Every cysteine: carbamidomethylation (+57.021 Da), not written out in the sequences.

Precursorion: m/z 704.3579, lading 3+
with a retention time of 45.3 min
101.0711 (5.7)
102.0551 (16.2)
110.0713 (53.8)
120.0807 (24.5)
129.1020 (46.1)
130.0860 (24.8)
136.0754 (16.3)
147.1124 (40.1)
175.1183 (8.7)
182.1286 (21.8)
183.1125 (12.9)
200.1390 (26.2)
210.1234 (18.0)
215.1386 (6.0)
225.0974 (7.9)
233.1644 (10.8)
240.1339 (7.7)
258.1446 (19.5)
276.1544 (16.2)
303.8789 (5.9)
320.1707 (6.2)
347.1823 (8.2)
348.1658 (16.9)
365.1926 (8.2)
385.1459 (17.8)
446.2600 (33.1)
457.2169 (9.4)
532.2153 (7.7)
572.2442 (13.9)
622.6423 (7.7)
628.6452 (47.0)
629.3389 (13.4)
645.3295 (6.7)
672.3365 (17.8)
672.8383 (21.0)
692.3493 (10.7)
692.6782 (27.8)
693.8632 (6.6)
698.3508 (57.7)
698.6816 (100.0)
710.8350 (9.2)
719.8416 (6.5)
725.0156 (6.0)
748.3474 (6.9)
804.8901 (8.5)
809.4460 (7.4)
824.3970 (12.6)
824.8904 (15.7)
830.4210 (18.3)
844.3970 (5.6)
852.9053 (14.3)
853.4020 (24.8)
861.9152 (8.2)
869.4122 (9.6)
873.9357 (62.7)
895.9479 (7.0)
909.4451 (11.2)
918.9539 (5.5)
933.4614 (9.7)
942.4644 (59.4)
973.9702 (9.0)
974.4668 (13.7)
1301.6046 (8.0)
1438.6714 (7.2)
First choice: QVHSCLEGLREQLDGLEK (very high)
Formula: C88H147N27O31S | Calculated monoisotopic mass: 2110.0477 Da | Precursor mass error: +2.0 ppm | Protein: Mitochondrial potassium channel (CCDC51, Q96ER9) | Residues: 312-329 | Residues the ladder does not order: Q1-V2, C5-L6, G8-D14
Ions assigned:
| m/z | ion |
|---|---|
| 101.0711 | a1 |
| 102.0551 | immonium E |
| 110.0713 | immonium H |
| 129.1020 | y1-H2O |
| 130.0860 | y1-NH3 |
| 147.1124 | y1 |
| 200.1390 | a2 |
| 210.1234 | b2-H2O |
| 225.0974 | internal HS |
| 258.1446 | y2-H2O |
| 276.1544 | y2 |
| 347.1823 | b3-H2O |
| 348.1658 | b3-NH3 |
| 365.1926 | b3 |
| 446.2600 | y4 |
| 628.6452 | y16+++ |
| 629.3389 | y11++ |
| 693.8632 | y12++ |
| 698.3508 | prec-H2O+++ |
| 698.6816 | prec-NH3+++ |
| 710.8350 | b12-NH3++ |
| 824.3970 | b14-H2O++ |
| 824.8904 | b14-NH3++ |
| 830.4210 | y14++ |
| 852.9053 | b15-H2O++ |
| 853.4020 | b15-NH3++ |
| 861.9152 | b15++ |
| 873.9357 | y15++ |
| 909.4451 | b16-H2O++ |
| 933.4614 | y16-H2O++ |
| 942.4644 | y16++ |
| 973.9702 | b17-H2O++ |
| 974.4668 | b17-NH3++ |

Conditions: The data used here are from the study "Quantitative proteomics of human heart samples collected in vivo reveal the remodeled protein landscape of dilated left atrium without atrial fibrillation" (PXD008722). Biological source: Homo sapiens. The sample: material: right atrium biopsy; clinical group: mitral valve regurgitation; fraction: 3. Enzyme: trypsin. For these measurements the instrument was Q Exactive and fragmentation was done by HCD.